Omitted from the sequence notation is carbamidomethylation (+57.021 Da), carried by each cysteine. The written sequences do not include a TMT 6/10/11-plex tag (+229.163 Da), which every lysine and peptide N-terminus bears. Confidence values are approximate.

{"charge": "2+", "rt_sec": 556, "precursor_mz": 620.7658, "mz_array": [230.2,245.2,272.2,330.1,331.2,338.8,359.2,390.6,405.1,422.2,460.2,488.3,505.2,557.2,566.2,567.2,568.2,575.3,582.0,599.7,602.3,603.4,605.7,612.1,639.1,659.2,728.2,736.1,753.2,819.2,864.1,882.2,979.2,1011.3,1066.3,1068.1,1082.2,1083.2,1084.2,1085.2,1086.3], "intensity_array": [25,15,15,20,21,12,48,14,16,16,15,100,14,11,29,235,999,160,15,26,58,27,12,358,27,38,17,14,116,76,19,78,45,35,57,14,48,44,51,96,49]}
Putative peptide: EENGCCSR
Estimated confidence: 0.99
Formula: C43[13C]4H78N15[15N]O19S2
Explained intensity: 34%
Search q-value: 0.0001
From protein: N-alpha-acetyltransferase 38, NatC auxiliary subunit (Naa38, Q9D2U5)
Location: 12-19
Precursor neutral mass: 1239.517 Da
Residues the ladder does not order: none
Peaks accounted for: y5 (639.1) | y6 (753.2) | y7 (882.2) | b1 (359.2) | b2 (488.3) | b3 (602.3) | b4 (659.2) | b5 (819.2) | b6 (979.2) | b7 (1066.3) | a1 (331.2) | p-H2O++ (612.1) | b3 13C (603.4)

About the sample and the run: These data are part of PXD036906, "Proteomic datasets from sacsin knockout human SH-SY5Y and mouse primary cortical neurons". Sample source (organism): Mus musculus. The digest was prepared with trypsin. The fragments were produced by CID. Expect fragment mass errors of up to 0.5 m/z.